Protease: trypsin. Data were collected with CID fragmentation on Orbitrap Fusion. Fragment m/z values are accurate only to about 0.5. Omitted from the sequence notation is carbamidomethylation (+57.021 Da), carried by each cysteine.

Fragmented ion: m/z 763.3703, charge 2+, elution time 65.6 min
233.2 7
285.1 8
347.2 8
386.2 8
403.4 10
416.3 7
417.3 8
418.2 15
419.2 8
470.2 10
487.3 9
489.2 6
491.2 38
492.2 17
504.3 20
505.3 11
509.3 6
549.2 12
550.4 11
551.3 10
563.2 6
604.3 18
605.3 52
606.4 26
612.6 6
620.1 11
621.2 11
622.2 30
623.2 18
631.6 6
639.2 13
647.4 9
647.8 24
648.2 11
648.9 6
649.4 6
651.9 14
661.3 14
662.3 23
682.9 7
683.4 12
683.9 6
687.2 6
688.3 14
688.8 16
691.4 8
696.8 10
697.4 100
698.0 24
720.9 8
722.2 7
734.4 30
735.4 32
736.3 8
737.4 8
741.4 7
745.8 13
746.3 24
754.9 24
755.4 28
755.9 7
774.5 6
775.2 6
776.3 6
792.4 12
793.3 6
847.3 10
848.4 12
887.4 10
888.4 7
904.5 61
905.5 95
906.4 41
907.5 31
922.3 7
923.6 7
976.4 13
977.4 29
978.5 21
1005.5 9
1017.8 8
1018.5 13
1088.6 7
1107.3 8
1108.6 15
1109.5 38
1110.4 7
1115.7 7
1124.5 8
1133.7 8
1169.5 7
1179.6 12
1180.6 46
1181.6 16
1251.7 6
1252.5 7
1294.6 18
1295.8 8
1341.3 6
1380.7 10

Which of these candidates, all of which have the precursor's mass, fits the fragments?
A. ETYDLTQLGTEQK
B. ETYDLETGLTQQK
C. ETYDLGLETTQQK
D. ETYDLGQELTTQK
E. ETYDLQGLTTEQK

Option C. b and y ion matches: 8 for A, 10 for B, 13 for C, 8 for D and 10 for E.

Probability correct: 0.99
Marked peaks: 386.2 is y3-NH3, 403.4 is y3, 491.2 is b4-H2O, 492.2 is b4-H2O 13C, 504.3 is y4, 604.3 is b5-H2O, 605.3 is y5, 606.4 is y5 13C, 622.2 is b5, 661.3 is b6-H2O, 734.4 is y6, 774.5 is b7-H2O, 792.4 is b7, 793.3 is b7 13C, 847.3 is y7, 904.5 is y8, 1115.7 is y10-NH3, 1251.7 is b11